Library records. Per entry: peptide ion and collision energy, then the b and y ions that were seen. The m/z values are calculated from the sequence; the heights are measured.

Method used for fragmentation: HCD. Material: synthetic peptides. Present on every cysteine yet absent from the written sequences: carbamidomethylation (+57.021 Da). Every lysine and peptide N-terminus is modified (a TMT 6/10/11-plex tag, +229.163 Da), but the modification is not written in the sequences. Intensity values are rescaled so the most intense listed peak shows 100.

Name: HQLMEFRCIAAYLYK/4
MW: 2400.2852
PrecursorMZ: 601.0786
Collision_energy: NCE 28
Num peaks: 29
248.147 3 b2²⁺
270.173 7 y2²⁺
304.690 4 b3²⁺
326.715 2 y3²⁺
367.229 4 b1
370.210 1 b4²⁺
376.276 47 y1
434.731 1 b5²⁺
444.557 3 b8³⁺
482.251 4 b9³⁺
495.288 3 b2
505.930 10 b10³⁺
529.609 3 b11³⁺
539.339 97 y2
586.316 2 b7²⁺
608.372 2 b3
652.423 24 y3
666.331 5 b8²⁺
722.873 9 b9²⁺
758.392 33 b10²⁺
767.426 2 y10²⁺
793.910 100 b11²⁺
815.486 5 y4
831.947 2 y11²⁺
868.455 2 b5
875.442 64 b12²⁺
886.524 2 y5
897.468 2 y12²⁺
931.984 11 b13²⁺

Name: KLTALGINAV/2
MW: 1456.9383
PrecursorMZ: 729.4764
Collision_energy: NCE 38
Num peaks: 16
118.086 2 y1
189.123 5 y2
303.166 3 y3
493.344 28 b5²⁺
521.855 100 b6²⁺
578.397 29 b7²⁺
587.428 8 b1
635.418 45 b8²⁺
670.937 8 b9²⁺
700.512 3 b2
801.560 4 b3
872.597 7 b4
985.681 5 b5
1042.703 12 b6
1155.786 3 b7
1269.829 1 b8

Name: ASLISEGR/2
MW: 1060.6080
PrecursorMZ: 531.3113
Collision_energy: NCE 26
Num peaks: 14
175.119 14 y1
232.140 100 y2
301.207 14 b1
361.183 2 y3
388.239 4 b2
448.215 5 y4
501.323 10 b3
561.299 4 y5
614.407 23 b4
674.383 3 y6
701.440 13 b5
761.415 16 y7
830.482 82 b6
887.504 13 b7

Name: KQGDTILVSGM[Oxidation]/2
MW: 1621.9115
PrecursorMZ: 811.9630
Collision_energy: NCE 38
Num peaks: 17
166.053 47 y1
223.075 32 y2
310.107 20 y3
409.175 3 y4
494.795 100 b5²⁺
551.337 98 b6²⁺
587.428 9 b1
607.879 64 b7²⁺
657.413 11 b8²⁺
700.929 2 b9²⁺
715.487 3 b2
729.440 1 b10²⁺
887.535 14 b4
988.583 11 b5
1101.667 11 b6
1214.751 6 b7
1313.819 1 b8

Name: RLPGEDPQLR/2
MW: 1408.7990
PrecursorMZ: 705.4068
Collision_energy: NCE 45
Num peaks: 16
175.119 35 y1
288.203 6 y2
386.271 24 b1
391.740 4 b5²⁺
416.262 1 y3
449.253 20 b6²⁺
497.780 2 b7²⁺
499.355 4 b2
513.314 100 y4
561.809 1 b8²⁺
628.341 1 y5
653.430 2 b4
782.472 9 b5
897.499 21 b6
911.458 4 y8
1024.542 2 y9

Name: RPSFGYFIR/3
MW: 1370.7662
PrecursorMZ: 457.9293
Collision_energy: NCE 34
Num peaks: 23
175.119 75 y1
193.639 14 b1²⁺
218.139 2 y3²⁺
285.682 5 b3²⁺
288.203 12 y2
299.671 4 y4²⁺
359.216 8 b4²⁺
386.271 6 b1
387.727 13 b5²⁺
401.716 2 y6²⁺
435.271 44 y3
469.258 71 b6²⁺
493.758 6 y8²⁺
542.792 100 b7²⁺
598.335 21 y4
599.335 30 b8²⁺
655.356 61 y5
774.446 3 b5
802.425 13 y6
889.457 4 y7
937.509 9 b6
986.509 10 y8
1084.578 8 b7

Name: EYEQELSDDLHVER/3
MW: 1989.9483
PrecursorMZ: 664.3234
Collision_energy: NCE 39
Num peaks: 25
175.119 39 y1
270.648 34 y4²⁺
304.162 20 y2
327.190 9 y5²⁺
359.213 50 b1
384.704 5 y6²⁺
403.230 40 y3
442.217 4 y7²⁺
485.733 7 y8²⁺
522.276 71 b2
540.289 47 y4
542.275 2 y9²⁺
651.319 100 b3
653.373 53 y5
768.400 28 y6
779.377 67 b4
883.427 20 y7
908.420 61 b5
970.459 56 y8
1021.504 4 b6
1083.543 16 y9
1212.585 5 y10
1223.563 1 b8
1338.590 7 b9
1451.674 1 b10